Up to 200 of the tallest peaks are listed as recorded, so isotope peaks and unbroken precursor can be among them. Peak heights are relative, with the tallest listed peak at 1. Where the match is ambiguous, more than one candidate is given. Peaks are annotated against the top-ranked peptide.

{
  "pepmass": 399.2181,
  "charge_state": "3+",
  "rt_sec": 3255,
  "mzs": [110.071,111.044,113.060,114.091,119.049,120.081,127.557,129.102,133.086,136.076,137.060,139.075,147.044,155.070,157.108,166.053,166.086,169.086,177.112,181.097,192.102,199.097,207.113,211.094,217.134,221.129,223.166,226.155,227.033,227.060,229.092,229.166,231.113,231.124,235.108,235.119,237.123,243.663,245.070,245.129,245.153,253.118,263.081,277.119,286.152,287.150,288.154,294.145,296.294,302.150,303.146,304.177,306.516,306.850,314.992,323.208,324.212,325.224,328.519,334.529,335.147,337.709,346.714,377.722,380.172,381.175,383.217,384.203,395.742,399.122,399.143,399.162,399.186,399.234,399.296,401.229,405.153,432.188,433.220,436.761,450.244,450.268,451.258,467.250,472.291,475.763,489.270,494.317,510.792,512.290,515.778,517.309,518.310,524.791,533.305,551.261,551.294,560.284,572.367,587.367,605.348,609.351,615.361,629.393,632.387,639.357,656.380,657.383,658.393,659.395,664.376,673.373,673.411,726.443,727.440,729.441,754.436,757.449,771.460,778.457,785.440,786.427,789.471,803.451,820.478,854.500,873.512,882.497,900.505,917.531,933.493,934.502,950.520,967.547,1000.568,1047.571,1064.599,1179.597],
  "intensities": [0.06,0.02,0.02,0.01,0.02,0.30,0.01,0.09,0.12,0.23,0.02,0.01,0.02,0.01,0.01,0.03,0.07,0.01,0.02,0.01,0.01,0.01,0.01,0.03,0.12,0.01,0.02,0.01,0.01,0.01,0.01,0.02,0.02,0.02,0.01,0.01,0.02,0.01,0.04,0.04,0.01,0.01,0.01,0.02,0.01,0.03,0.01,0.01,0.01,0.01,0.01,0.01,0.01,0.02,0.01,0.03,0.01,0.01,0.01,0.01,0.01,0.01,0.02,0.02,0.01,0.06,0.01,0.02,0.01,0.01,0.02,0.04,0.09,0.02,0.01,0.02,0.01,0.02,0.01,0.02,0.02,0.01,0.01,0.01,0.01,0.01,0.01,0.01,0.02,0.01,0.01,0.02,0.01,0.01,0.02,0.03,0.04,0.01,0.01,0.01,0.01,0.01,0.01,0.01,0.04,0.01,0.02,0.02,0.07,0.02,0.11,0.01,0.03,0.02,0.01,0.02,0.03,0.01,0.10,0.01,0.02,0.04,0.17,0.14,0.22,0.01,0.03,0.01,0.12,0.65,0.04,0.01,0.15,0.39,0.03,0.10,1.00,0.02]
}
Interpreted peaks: 166.086 is y1; 294.145 is y2; 450.244 is y3; 551.294 is y4; 664.376 is y5; 820.478 is y6; 967.547 is y7; 1064.599 is y8; 277.119 is y2-NH3; 433.220 is y3-NH3; 803.451 is y6-NH3; 950.520 is y7-NH3; 475.763 is y7-NH3++; 1047.571 is y8-NH3; 217.134 is internal PF-CO; 245.129 is internal PF; 304.177 is internal FR; 401.229 is internal PFR; 518.310 is internal FRLT; 615.361 is internal PFRLT; 771.460 is internal PFRLTR; 120.081 is Imm-F
Peptide call: MPFRLTRQF
Match confidence: 99%
Precursor error: -0.6 ppm
Bond coverage: 8 of 8
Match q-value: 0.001
Protein: DNA-dependent protein kinase catalytic subunit (PRKDC, P78527)
Neutral mass: 1194.632 Da
Residues the ladder does not order: none

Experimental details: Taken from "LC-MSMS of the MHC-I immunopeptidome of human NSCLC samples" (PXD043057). organism=Homo sapiens. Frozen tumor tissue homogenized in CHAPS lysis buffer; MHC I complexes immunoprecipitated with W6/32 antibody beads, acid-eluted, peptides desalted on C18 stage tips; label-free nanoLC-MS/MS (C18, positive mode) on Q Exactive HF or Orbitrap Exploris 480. Sample details: material: lung tumor tissue; clinical group: non-small cell lung carcinoma; extract: MHC class I immunoprecipitation (W6/32), eluted peptides. The peptides were not produced by a protease digestion step.